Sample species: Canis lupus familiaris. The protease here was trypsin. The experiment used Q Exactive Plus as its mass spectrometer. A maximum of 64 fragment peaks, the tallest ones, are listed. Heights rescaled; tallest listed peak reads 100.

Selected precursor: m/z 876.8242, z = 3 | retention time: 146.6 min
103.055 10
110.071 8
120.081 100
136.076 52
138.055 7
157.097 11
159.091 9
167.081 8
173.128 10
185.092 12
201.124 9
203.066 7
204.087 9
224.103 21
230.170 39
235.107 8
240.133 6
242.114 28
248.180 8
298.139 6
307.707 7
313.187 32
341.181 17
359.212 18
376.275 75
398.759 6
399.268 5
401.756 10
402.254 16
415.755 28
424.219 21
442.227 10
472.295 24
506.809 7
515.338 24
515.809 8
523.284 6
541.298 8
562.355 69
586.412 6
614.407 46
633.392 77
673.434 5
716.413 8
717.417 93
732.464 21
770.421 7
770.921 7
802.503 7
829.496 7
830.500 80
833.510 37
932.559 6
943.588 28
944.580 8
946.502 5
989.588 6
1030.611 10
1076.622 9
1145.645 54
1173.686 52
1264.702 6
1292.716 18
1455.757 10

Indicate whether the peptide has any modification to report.
Yes, the peptide carries a TMT 6/10/11-plex tag on the N-terminus and a TMT 6/10/11-plex tag on K20.

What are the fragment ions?
- 376.275: y1
- 562.355: y2
- 633.392: y3
- 732.464: y4
- 833.510: y5
- 932.559: y6
- 989.588: y7
- 1076.622: y8
- 1173.686: y9
- 402.254: b2
- 515.338: b3
- 614.407: b4
- 717.417: b5
- 830.500: b6
- 943.588: b7
- 1030.611: b8
- 1145.645: b9
- 1292.716: b10
- 1455.757: b11
- 586.412: a4
- 802.503: a6
- 157.097: int. GV
- 167.081: int. PS-H2O
- 173.128: int. IS-CO
- 185.092: int. PS
- 201.124: int. IS
- 203.066: int. SD
- 224.103: int. PSG-H2O
- 242.114: int. PSG
- 341.181: int. PSGV
- 442.227: int. PSGVT
- 541.298: int. PSGVTV
- 120.081: imm. F
- 136.076: imm. Y
- 159.091: imm. W
- 230.170: intact tag

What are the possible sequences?
[TMT6plex]-ATLVCLISDFYPSGVTVAWK[TMT6plex]
Certainty: 99%

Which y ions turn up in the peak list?
y1, y2, y3, y4, y5, y6, y7, y8 and y9.